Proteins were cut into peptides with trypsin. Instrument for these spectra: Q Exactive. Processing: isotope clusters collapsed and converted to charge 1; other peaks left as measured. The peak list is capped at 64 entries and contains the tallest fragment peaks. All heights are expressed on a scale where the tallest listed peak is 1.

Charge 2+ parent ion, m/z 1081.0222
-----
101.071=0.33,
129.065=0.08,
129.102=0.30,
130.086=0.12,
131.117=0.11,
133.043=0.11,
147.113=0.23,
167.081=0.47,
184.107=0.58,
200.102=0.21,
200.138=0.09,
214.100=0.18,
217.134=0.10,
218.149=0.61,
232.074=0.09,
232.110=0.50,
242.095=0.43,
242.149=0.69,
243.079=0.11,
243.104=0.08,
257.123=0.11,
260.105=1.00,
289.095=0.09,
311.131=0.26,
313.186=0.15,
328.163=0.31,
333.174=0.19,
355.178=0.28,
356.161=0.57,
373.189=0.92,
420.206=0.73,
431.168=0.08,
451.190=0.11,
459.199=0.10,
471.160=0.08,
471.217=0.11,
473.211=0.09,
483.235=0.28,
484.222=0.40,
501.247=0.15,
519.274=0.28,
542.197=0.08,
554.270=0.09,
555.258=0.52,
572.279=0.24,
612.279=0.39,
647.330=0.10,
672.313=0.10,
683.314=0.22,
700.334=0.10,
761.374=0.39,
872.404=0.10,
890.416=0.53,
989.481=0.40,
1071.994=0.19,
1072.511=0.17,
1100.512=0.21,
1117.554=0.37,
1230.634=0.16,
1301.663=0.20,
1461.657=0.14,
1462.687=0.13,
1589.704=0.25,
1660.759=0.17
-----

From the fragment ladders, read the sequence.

Taking the precursor at m/z 1081.0222 with its charge of 2+, we get a neutral mass of 2160.030 Da.

The y-ion series, read from the C-terminus, with a start of 19.018 (water plus a proton):
y1 147.113: +128.095 = K
y2 218.149: +71.036 = A
y3 333.174: +115.025 = D
y4 420.206: +87.032 = S
y5 519.274: +99.068 = V
y6 647.330: +128.056 = Q
y7 761.374: +114.044 = N
y8 890.416: +129.042 = E
y9 989.481: +99.065 = V
y10 1117.554: +128.073 = Q
y11 1230.634: +113.080 = L/I
y12 1301.663: +71.029 = A
Subtracting the last y ion from MH+: 859.37 = unidentified residues

Reading from the N-terminal end, the b series starts at a proton (1.007):
b2 260.105: +259.098 = tentatively C(+57.02) + V, or M + Q, order unknown
b3 373.189: +113.084 = L/I
b4 501.247: +128.058 = Q
b5 572.279: +71.032 = A
b ion 700.334: +128.055 = tentatively Q, or A + G, order unknown

Given the precursor mass, the b ion at 700.334 and the y ion at 1301.663 break bonds that are 160.05 apart: C(+57.02)

Putting the steps together: <259.098>LQA<128.055>C(+57.02)ALQVENQVSDAK. This is not a full sequence. Leu and Ile weigh the same, so both are written L.

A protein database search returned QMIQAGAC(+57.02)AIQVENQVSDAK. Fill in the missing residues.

The gap of 259.098 is QM, calculated 259.099.
The gap of 128.055 is GA, calculated 128.059.
Peptide mass: 2160.030 Da (calculated).

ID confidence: confident, 99%
Assigned peaks:
- 260.11: b2+
- 373.19: b3+
- 420.21: y4+
- 242.15: IQ internal
- 218.15: y2+
- 356.16: b3-NH3+
- 890.42: y8+
- 555.26: b5-NH3+
- 232.11: a2+
- 242.10: b2-H2O+
- 989.48: y9+
- 484.22: b4-NH3+
- 761.37: y7+
- 612.28: b6-NH3+
- 1117.55: y10+
- 101.07: a1+
- 328.16: QAGA internal
- 129.10: y1-H2O+
- 519.27: y5+
- 355.18: b3-H2O+
- 483.24: b4-H2O+
- 572.28: b5+
- 147.11: y1+
- 683.31: b7-NH3+
- 1100.51: y10-NH3+
- 200.10: QA internal
- 1301.66: y12+
- 333.17: y3+
- 1072.51: precursor-NH3++
- 1230.63: y11+
- 501.25: b4+
- 313.19: IQA internal
- 130.09: y1-NH3+
- 471.22: QVEN internal
- 257.12: QAG internal
- 133.04: C(cam) immonium
- 243.08: b2-NH3+
- 872.40: y8-H2O+
- 700.33: b7+
- 647.33: y6+
- 232.07: AC(+57.02) internal
- 554.27: b5-H2O+
- 289.10: GAC(+57.02) internal
- 200.14: y2-H2O+
- 129.07: AG internal